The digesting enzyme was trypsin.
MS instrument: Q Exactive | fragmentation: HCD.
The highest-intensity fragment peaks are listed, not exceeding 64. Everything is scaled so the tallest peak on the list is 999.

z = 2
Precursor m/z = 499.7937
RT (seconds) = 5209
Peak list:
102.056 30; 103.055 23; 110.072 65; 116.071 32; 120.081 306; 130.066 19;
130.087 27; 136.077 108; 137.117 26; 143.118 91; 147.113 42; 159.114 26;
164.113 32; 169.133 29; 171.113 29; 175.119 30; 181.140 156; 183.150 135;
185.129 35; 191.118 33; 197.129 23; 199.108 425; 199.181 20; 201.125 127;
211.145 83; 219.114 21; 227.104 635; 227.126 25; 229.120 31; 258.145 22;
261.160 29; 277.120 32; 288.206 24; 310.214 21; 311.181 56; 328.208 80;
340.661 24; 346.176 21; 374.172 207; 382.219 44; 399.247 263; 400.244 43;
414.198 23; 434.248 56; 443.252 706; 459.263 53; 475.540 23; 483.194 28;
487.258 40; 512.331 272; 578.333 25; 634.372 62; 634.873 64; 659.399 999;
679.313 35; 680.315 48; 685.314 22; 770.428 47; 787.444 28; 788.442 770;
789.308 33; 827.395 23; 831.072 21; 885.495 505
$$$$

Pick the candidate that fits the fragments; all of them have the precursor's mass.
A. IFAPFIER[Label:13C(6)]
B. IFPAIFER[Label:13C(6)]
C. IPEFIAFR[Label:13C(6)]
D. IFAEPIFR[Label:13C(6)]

IPEFIAFR[Label:13C(6)] (C).

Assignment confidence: 99%
Fragment annotation: 181.140 = y1, 328.208 = y2, 399.247 = y3, 512.331 = y4, 659.399 = y5, 788.442 = y6, 885.495 = y7, 443.252 = y7++, 211.145 = b2, 487.258 = b4, 164.113 = y1-NH3, 311.181 = y2-NH3, 382.219 = y3-NH3, 770.428 = y6-H2O, 434.248 = y7-H2O++, 183.150 = a2, 459.263 = a4, 185.129 = internal-IA, 191.118 = internal-AF-CO, 199.108 = internal-PE-CO, 219.114 = internal-AF, 227.104 = internal-PE, 261.160 = internal-FI, 277.120 = internal-EF, 374.172 = internal-PEF, 102.056 = immonium E, 120.081 = immonium F